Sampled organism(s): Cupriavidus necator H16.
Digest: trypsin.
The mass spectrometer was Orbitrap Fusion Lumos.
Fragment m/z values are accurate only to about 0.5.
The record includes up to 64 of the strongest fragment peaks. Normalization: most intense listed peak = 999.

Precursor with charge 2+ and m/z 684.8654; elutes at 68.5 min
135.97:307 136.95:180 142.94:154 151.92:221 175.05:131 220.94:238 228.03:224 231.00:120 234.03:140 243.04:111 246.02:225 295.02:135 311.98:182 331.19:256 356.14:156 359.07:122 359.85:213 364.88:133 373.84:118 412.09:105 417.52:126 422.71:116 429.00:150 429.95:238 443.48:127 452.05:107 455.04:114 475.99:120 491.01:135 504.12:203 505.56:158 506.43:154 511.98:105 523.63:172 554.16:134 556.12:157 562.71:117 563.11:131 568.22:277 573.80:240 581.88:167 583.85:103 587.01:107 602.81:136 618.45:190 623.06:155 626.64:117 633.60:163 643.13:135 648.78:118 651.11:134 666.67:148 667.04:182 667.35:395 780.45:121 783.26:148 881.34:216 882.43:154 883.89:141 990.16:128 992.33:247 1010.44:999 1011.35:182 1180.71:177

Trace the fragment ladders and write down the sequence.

Given a precursor m/z of 684.8654 and a charge of 2+, the neutral mass equals 1367.716 Da.

In the y series, reading runs from the C-terminus and begins at water plus a proton (19.018):
y1 175.05: +156.03 = R
y2 311.98: +136.93 = H
y4 568.22: +256.24 = tentatively K/Q + K/Q
y5 667.35: +99.13 = V
y6 780.45: +113.10 = L/I
y7 881.34: +100.89 = T
y8 1010.44: +129.10 = E
y10 1180.71: +170.27 = possibly A + V, or G + L/I
Gap from the last y ion to MH+: 188.01 = possibly G + M, or S + T

The b ladder begins at 1.007 (a proton) and is read from the N-terminus:
b 246.02: +245.01 = possibly M + N
b 359.07: +113.05 = L/I

Joining the ladders at b 246.02 and y 1180.71: 57.00 = G

Reading, N- to C-terminus: {188.01}GLETLV{256.24}HR (unresolved stretches are given as masses). Each L may be isoleucine.

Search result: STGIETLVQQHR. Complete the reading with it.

188.01: ST, 188.080 by calculation
256.24: QQ, 256.117 by calculation
The peptide's calculated mass is 1367.716 Da.

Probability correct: 99%
Peak annotations: {"175.05": "y1", "311.98": "y2", "568.22": "y4", "667.35": "y5", "780.45": "y6", "881.34": "y7", "1010.44": "y8", "1180.71": "y10", "246.02": "b3", "359.07": "b4", "228.03": "b3-18", "783.26": "b8-18", "331.19": "a4", "882.43": "y7+i", "1011.35": "y8+i"}